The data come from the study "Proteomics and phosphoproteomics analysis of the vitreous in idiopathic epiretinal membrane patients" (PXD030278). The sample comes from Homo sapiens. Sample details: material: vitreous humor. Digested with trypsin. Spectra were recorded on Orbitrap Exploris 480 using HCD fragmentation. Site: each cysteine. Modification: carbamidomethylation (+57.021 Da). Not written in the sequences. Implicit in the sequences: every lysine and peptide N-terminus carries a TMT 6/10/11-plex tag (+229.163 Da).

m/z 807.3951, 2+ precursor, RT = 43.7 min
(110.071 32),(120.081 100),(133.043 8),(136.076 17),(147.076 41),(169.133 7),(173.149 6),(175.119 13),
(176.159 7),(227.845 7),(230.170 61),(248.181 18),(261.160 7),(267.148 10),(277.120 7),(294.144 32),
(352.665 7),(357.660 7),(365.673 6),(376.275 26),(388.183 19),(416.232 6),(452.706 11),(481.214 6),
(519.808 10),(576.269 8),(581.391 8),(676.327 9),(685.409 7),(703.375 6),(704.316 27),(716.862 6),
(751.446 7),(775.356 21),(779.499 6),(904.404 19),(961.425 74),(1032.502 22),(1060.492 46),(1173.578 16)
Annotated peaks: 120.081 imm(F), 133.043 imm(C(cam)), 147.076 y1, 230.170 intact tag, 261.160 int LF, 277.120 y2-NH3, 294.144 y2, 416.232 b2, 576.269 b3, 676.327 a4, 704.316 b4, 775.356 b5, 904.404 b6, 961.425 b7, 1032.502 a8, 1060.492 b8, 1173.578 b9
Best match: GECQAEGVLFFQ (99%)
PTMs: only the fixed ones
Molecular formula: C69[13C]4H109N16[15N]O22S
Bonds covered: 10 of 11
Precursor neutral mass: 1612.776 Da
Peptide ends: one end was not made by the enzyme
Order not fixed by the main ion series: G1-E2